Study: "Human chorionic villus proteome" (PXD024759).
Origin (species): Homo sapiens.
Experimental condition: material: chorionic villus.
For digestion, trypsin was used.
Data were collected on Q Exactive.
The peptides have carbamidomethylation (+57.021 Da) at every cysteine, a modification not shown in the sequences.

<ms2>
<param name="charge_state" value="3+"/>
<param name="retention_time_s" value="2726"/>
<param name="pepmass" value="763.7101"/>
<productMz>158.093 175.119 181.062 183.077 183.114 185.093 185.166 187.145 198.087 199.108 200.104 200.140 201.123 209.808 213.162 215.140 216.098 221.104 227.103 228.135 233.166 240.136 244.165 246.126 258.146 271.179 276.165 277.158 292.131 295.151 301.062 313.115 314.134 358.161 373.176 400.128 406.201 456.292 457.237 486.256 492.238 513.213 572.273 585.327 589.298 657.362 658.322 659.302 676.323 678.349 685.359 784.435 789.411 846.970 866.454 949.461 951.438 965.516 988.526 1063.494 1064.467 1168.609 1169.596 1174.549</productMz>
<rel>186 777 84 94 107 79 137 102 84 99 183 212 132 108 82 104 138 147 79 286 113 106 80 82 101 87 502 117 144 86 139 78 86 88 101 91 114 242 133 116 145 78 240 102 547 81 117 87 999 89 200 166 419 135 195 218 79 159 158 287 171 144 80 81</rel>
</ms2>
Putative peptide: AQKEDIVLNSQNCISPSETR - 99%
PTMs: only the fixed ones | Molecular formula: C93H157N29O36S | Monoisotopic mass: 2288.1067 Da | Error: +0.8 ppm | Order taken from the database: A1-Q2, K3-E4, L8-Q11, N12-C13, S17-E18
What each peak is: y1 +R = 175.12 | y2 +T = 276.17 | y4 +SE = 492.24 | y5 +P = 589.30 | y5^2+ = 295.15 | y6 +S = 676.32 | y7 +I = 789.41 | y9 +NC = 1063.49 | b2 +AQ = 200.10 | b4 +KE = 457.24 | b5 +D = 572.27 | b6 +I = 685.36 | b7 +V = 784.44 | y1-NH3 = 158.09 | y6-H2O = 658.32 | y6-NH3 = 659.30 | b2-NH3 = 183.08 | a6 = 657.36 | internal-IS-H2O = 183.11 | internal-SP = 185.09 | internal-IV-CO = 185.17 | internal-SQ-H2O = 198.09 | internal-LN-CO = 200.14 | internal-IS = 201.12 | internal-IV = 213.16 | internal-SQ = 216.10 | internal-LN = 228.14 | internal-KE-H2O = 240.14 | internal-KE = 258.15 | internal-PSE = 314.13 | internal-EDI = 358.16 | internal-KEDI = 486.26